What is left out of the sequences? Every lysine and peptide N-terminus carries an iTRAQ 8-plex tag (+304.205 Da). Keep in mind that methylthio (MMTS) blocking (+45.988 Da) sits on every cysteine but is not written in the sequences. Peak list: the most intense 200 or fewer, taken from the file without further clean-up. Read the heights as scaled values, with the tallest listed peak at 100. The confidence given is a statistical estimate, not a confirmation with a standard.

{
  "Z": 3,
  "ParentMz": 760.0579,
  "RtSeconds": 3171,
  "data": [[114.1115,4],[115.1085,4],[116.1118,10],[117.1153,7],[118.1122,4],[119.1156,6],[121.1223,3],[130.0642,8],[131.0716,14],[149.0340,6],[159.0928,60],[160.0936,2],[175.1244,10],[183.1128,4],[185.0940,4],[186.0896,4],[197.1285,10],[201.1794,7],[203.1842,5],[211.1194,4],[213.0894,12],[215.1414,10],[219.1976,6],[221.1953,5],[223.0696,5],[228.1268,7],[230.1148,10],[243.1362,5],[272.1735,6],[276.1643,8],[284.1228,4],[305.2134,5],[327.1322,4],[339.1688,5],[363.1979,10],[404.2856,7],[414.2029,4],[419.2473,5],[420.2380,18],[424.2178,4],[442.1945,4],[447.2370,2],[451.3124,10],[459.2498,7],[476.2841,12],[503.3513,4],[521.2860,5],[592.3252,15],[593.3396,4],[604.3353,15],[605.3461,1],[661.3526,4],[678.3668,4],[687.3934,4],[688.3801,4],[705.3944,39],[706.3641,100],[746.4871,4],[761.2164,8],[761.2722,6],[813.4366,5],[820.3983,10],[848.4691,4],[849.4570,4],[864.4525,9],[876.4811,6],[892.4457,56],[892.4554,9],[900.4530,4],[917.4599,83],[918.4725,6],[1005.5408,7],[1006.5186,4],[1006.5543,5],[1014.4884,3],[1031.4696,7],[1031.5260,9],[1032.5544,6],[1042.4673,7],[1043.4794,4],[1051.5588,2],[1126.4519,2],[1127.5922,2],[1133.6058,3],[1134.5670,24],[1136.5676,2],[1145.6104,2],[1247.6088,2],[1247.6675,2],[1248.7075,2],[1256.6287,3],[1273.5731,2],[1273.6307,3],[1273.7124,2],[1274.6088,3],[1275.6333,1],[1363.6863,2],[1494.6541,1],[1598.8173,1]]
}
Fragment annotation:
y_2	276.1643
y_3	363.1979
y_4	476.2841
y_6	604.3353
y_7	705.3944
y_8	820.3983
y_9	917.4599
y_10	1031.5260
y_12	1273.6307
b_1	420.2380
b_2	521.2860
b_3	592.3252
b_4	706.3641
b_5	892.4457
b_6	1005.5408
b_7	1134.5670
b_8	1247.6675
y_4-NH3	459.2498
y_9-NH3	900.4530
y_10-NH3	1014.4884
y_12-NH3	1256.6287
a_4	678.3668
a_5	864.4525
internal TGA	230.1148
internal PDTGA	442.1945
immonium W	159.0928
tag ion	305.2134
tag reporter	114.1115
tag reporter	115.1085
tag reporter	116.1118
tag reporter	117.1153
tag reporter	118.1122
tag reporter	119.1156
tag reporter	121.1223
Best match: DTANWLEINPDTGAISTR
Reliability: 99%
Elemental formula: C91[13C]7H156N27[15N]O34
Theoretical neutral mass: 2277.1544 Da
Error: -1.1 ppm
Intensity explained: 64%
Cleavages seen: 15 of 17
Protein match: Cadherin-1 (CDH1, P12830)
Protein's organism: Homo sapiens
Neutral mass: 2277.152 Da

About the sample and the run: Derived from Homo sapiens. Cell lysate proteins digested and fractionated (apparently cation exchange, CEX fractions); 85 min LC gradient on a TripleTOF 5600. The sample: strain: Calu-3; material: cells. For digestion, trypsin was used. The experiment used TripleTOF 5600 as its mass spectrometer.